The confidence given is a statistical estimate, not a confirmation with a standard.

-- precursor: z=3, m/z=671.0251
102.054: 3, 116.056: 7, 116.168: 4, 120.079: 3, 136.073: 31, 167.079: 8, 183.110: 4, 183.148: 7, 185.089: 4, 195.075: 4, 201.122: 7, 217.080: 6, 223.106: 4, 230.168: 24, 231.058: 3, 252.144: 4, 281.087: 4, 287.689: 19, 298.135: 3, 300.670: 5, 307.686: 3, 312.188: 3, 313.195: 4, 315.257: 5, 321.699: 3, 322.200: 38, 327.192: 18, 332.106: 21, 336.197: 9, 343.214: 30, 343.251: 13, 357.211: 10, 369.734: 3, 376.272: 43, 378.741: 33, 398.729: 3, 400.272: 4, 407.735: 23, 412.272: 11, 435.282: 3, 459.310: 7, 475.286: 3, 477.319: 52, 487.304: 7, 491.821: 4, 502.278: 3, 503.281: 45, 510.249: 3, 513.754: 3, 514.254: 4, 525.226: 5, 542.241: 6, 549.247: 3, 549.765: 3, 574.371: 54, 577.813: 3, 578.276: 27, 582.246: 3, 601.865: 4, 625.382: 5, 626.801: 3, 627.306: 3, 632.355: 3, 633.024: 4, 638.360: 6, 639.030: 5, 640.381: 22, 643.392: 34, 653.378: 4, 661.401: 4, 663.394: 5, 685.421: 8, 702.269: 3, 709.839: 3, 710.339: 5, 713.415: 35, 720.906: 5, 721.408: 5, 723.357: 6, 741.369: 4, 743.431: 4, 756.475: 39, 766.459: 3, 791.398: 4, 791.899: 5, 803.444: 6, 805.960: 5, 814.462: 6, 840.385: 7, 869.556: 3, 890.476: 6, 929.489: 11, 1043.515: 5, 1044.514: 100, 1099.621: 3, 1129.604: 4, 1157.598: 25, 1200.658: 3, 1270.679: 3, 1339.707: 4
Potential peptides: {"(tmt)-IC(cam)PITDDIIS(ph)PTK(tmt)": "secure, 99%"}
Modifications: a TMT 6/10/11-plex tag on the N-terminus, carbamidomethylation on C2, phosphorylation on S10 and a TMT 6/10/11-plex tag on K13
Mass error: +1.0 ppm
Intensity explained: 62%
Bonds covered: 11 of 12
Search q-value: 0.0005
Protein: Eukaryotic elongation factor 2 kinase (eef2k, E7F318)
Species: Danio rerio
Labelled peaks:
| m/z | ion |
|---|---|
| 376.272 | y1 |
| 477.319 | y2 |
| 574.371 | y3 |
| 287.689 | y3^2 |
| 741.369 | y4 |
| 343.251 | b1 |
| 503.281 | b2 |
| 713.415 | b4 |
| 814.462 | b5 |
| 929.489 | b6 |
| 1044.514 | b7 |
| 1157.598 | b8 |
| 1270.679 | b9 |
| 459.310 | y2-18 |
| 643.392 | y4-98 |
| 723.357 | y4-18 |
| 322.200 | y4-98^2 |
| 756.475 | y5-98 |
| 378.741 | y5-98^2 |
| 869.556 | y6-98 |
| 435.282 | y6-98^2 |
| 1200.658 | y9-98 |
| 1339.707 | b10-98 |
| 315.257 | a1 |
| 475.286 | a2 |
| 685.421 | a4 |
| 1129.604 | a8 |
| 638.360 | prec-98^3 |
| 217.080 | int(TD) |
| 231.058 | int(DD) |
| 281.087 | int(IS(ph)) |
| 312.188 | int(PIT) |
| 332.106 | int(TDD) |
| 542.241 | int(PITDD) |
| 230.168 | tag ion |

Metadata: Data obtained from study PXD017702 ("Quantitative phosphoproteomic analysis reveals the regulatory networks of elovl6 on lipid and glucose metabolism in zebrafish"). Species sampled: Danio rerio. Experimental condition: material: liver; extract: IMAC phosphopeptide enrichment; tmt mix: wild type and elovl6 knockout livers. Digest: trypsin. Spectra were recorded on Q Exactive Plus using HCD fragmentation.